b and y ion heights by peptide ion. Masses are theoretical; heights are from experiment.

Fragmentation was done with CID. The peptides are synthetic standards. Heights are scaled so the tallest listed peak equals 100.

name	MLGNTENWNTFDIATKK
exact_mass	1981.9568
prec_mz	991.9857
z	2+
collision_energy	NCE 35
mz | Relative intensity (%) | ion
--- | --- | ---
376.255 | 6 | y3
416.196 | 3 | b4
447.293 | 19 | y4
517.244 | 5 | b5
560.377 | 43 | y5
612.325 | 1 | y10++
646.286 | 5 | b6
669.346 | 4 | y11++
675.404 | 22 | y6
733.867 | 4 | y12++
760.329 | 6 | b7
784.391 | 12 | y13++
822.472 | 21 | y7
841.413 | 18 | y14++
869.923 | 100 | y15++
918.933 | 14 | b16++
923.520 | 34 | y8
926.465 | 32 | y16++
946.409 | 18 | b8
1037.563 | 58 | y9
1060.452 | 5 | b9
1161.499 | 4 | b10
1223.642 | 43 | y10
1308.568 | 4 | b11
1337.685 | 61 | y11
1423.595 | 31 | b12
1466.727 | 33 | y12
1536.679 | 8 | b13
1567.775 | 15 | y13
1607.716 | 6 | b14
1681.818 | 2 | y14
1708.764 | 4 | b15
1738.839 | 9 | y15
1836.859 | 1 | b16
//

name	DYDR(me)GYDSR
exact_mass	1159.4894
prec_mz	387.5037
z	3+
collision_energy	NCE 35
mz | Relative intensity (%) | ion
--- | --- | ---
189.093 | 3 | y3++
262.151 | 11 | y2
279.098 | 13 | b2
282.624 | 1 | b4++
311.135 | 1 | b5++
377.178 | 17 | y3
441.707 | 100 | y7++
450.180 | 3 | b7++
523.239 | 12 | y8++
597.263 | 1 | y5
621.263 | 5 | b5
//

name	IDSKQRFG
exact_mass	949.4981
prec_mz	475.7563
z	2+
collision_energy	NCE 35
mz | Relative intensity (%) | ion
--- | --- | ---
229.118 | 4 | b2
316.150 | 22 | b3
361.701 | 100 | y6++
364.706 | 3 | b6++
379.209 | 29 | y3
419.214 | 15 | y7++
438.240 | 6 | b7++
444.245 | 5 | b4
507.267 | 12 | y4
572.304 | 1 | b5
635.362 | 4 | y5
722.394 | 8 | y6
//

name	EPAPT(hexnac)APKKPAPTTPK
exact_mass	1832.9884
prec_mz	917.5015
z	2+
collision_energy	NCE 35
mz | Relative intensity (%) | ion
--- | --- | ---
345.213 | 2 | y3
543.314 | 9 | y5
568.345 | 5 | y11++
646.348 | 2 | b11++
694.875 | 7 | b12++
711.404 | 17 | y7
768.935 | 15 | y13++
770.357 | 3 | b6
795.922 | 2 | b14++
804.454 | 23 | y14++
839.499 | 5 | y8
844.449 | 10 | b15++
852.980 | 100 | y15++
1064.646 | 19 | y10
1135.683 | 2 | y11
1388.742 | 4 | b12
1536.863 | 2 | y13
1590.837 | 2 | b14
//

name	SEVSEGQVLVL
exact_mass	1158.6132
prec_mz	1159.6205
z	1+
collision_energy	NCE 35
mz | Relative intensity (%) | ion
--- | --- | ---
403.182 | 1 | b4
571.381 | 2 | y5
628.403 | 2 | y6
717.305 | 6 | b7
757.445 | 2 | y7
816.373 | 25 | b8
844.477 | 4 | y8
929.457 | 37 | b9
943.546 | 1 | y9
1028.526 | 100 | b10
//

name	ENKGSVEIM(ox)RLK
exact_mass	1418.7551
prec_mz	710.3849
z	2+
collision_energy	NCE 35
mz | Relative intensity (%) | ion
--- | --- | ---
244.093 | 14 | b2
260.197 | 63 | y2
308.158 | 4 | b6++
372.188 | 6 | b3
403.234 | 5 | y6++
416.298 | 100 | y3
429.209 | 6 | b4
452.768 | 9 | y7++
496.284 | 11 | y8++
502.740 | 22 | b9++
516.241 | 7 | b5
563.333 | 17 | y4
580.790 | 32 | b10++
588.842 | 6 | y10++
615.310 | 68 | b6
637.332 | 32 | b11++
645.864 | 31 | y11++
744.352 | 8 | b7
805.460 | 6 | y6
857.436 | 4 | b8
904.528 | 20 | y7
991.560 | 19 | y8
1004.472 | 83 | b9
1048.582 | 16 | y9
1160.573 | 22 | b10
1176.677 | 16 | y10
1273.657 | 39 | b11
1290.720 | 13 | y11
//

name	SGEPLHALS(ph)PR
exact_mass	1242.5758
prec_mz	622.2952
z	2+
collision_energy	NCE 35
mz | Relative intensity (%) | ion
--- | --- | ---
175.119 | 2 | y1
272.172 | 100 | y2
274.103 | 3 | b3
311.153 | 2 | b6++
312.149 | 1 | y5++
371.156 | 2 | b4
380.679 | 44 | y6++
403.214 | 1 | b8++
437.221 | 51 | y7++
439.170 | 16 | y3
484.240 | 11 | b5
485.747 | 66 | y8++
486.713 | 2 | b9++
535.239 | 5 | b10++
550.268 | 5 | y9++
552.254 | 9 | y4
692.336 | 14 | b7
760.350 | 15 | y6
805.420 | 17 | b8
873.434 | 6 | y7
970.487 | 10 | y8
972.419 | 3 | b9
1069.471 | 3 | b10
1099.530 | 2 | y9
//

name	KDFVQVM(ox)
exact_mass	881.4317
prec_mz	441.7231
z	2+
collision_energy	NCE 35
mz | Relative intensity (%) | ion
--- | --- | ---
166.053 | 62 | y1
244.129 | 7 | b2
265.122 | 96 | y2
309.666 | 3 | b5++
359.200 | 7 | b6++
391.198 | 17 | b3
393.180 | 52 | y3
490.266 | 55 | b4
492.249 | 16 | y4
618.325 | 76 | b5
639.317 | 6 | y5
717.393 | 100 | b6
754.344 | 2 | y6
//

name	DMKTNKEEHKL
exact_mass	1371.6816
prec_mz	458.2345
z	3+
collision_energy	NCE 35
mz | Relative intensity (%) | ion
--- | --- | ---
247.075 | 7 | b2
260.197 | 15 | y2
328.174 | 7 | y5++
392.222 | 4 | y6++
397.256 | 19 | y3
424.203 | 11 | b7++
449.243 | 7 | y7++
488.724 | 7 | b8++
499.767 | 56 | y8++
526.298 | 15 | y4
557.253 | 22 | b9++
563.814 | 100 | y9++
590.260 | 7 | b5
621.301 | 37 | b10++
629.335 | 7 | y10++
655.341 | 11 | y5
718.355 | 7 | b6
//

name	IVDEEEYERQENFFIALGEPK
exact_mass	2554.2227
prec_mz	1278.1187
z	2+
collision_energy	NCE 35
mz | Relative intensity (%) | ion
--- | --- | ---
430.230 | 13 | y4
457.229 | 1 | b4
543.314 | 14 | y5
586.272 | 2 | b5
614.351 | 34 | y6
646.294 | 1 | b10++
715.314 | 2 | b6
727.435 | 14 | y7
767.836 | 3 | b12++
774.912 | 7 | y13++
839.433 | 2 | y14++
841.371 | 19 | b13++
874.503 | 18 | y8
878.378 | 4 | b7
914.905 | 11 | b14++
920.965 | 19 | y15++
971.447 | 7 | b15++
985.486 | 22 | y16++
1006.965 | 5 | b16++
1007.420 | 10 | b8
1021.572 | 13 | y9
1050.008 | 24 | y17++
1063.507 | 2 | b17++
1092.018 | 4 | b18++
1114.529 | 100 | y18++
1135.615 | 24 | y10
1156.540 | 2 | b19++
1163.521 | 16 | b9
1172.042 | 14 | y19++
1205.066 | 2 | b20++
1221.577 | 6 | y20++
1264.657 | 5 | y11
1291.580 | 7 | b10
1392.716 | 12 | y12
1420.623 | 32 | b11
1534.666 | 16 | b12
1548.817 | 20 | y13
1677.859 | 3 | y14
1681.734 | 25 | b13
1828.802 | 20 | b14
1840.923 | 5 | y15
1941.886 | 45 | b15
1969.965 | 1 | y16
//